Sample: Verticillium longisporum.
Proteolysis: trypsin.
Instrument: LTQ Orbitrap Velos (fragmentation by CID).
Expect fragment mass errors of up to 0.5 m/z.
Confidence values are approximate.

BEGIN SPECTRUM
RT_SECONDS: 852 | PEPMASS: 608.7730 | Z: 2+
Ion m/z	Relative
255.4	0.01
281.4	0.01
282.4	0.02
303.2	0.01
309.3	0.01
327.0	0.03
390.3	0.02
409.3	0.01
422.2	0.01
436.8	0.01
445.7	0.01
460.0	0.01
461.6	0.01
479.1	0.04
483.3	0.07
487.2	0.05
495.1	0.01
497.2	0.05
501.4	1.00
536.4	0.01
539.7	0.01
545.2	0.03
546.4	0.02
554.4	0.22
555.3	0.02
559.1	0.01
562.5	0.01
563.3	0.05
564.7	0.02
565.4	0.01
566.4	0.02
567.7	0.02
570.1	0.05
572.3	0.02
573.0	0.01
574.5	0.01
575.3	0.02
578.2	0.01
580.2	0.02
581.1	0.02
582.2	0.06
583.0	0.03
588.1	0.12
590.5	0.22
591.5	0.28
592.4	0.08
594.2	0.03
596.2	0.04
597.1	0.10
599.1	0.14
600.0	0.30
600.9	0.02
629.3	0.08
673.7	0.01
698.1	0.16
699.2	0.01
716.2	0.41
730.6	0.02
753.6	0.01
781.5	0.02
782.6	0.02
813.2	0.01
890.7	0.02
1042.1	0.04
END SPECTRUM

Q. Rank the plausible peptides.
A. (pyro)-QSQC(cam)TQPTQR
Reliability: 99%
Lower-ranked matches: n/a

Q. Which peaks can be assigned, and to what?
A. 501.4 y4, 716.2 b6, 600.0 precursor-18^2+, 698.1 b6-18, 588.1 b5, 629.3 y5, 483.3 y4-18, 570.1 b5-18, 487.2 b4, 327.0 b3